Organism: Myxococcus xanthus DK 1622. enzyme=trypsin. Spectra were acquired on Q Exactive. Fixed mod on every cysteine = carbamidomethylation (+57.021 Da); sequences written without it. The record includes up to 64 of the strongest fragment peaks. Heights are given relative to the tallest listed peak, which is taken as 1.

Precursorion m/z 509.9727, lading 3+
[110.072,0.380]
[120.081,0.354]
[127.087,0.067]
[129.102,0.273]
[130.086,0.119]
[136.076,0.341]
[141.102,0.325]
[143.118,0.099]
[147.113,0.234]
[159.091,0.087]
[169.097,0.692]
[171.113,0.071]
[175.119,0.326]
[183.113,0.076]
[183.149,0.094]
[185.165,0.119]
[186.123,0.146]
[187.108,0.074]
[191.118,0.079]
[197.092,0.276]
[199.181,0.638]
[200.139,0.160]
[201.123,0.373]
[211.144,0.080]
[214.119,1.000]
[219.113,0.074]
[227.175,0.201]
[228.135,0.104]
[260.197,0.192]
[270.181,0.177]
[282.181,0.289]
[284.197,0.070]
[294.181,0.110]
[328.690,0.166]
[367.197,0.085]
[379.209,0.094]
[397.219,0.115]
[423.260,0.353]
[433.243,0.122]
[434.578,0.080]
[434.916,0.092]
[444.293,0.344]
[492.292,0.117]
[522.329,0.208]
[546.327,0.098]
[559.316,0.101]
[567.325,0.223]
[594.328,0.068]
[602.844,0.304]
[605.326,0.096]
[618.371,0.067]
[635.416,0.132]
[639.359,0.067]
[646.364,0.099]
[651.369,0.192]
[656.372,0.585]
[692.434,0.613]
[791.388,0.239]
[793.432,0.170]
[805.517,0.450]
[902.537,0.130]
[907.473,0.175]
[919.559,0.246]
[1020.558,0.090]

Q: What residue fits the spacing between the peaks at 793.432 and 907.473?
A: The separation is 114.041, consistent with asparagine (N) at residue mass 114.043.

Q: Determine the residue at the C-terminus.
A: Arginine, symbol R.

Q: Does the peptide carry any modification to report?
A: Nope.

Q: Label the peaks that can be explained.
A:
* 175.119 = y1 +R
* 444.293 = y4 +VGL
* 559.316 = y5 +D
* 656.372 = y6 +P
* 328.690 = y6^2+
* 793.432 = y7 +H
* 397.219 = y7^2+
* 907.473 = y8 +N
* 1020.558 = y9 +L
* 567.325 = y10^2+ +L
* 602.844 = y11^2+ +A
* 651.369 = y12^2+ +P
* 227.175 = b2 +LL
* 594.328 = y11-17^2+
* 199.181 = a2
* 270.181 = int. VGL
* 282.181 = int. LPA
* 646.364 = int. PALLNH
* 110.072 = imm. H

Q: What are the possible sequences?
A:
- LLPALLNHPDVGLR, near certain

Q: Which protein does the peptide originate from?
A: PBS lyase HEAT-like repeat/cyclic nucleotide-binding domain protein (MXAN_2468, Q1D9I5), residues 512 to 525.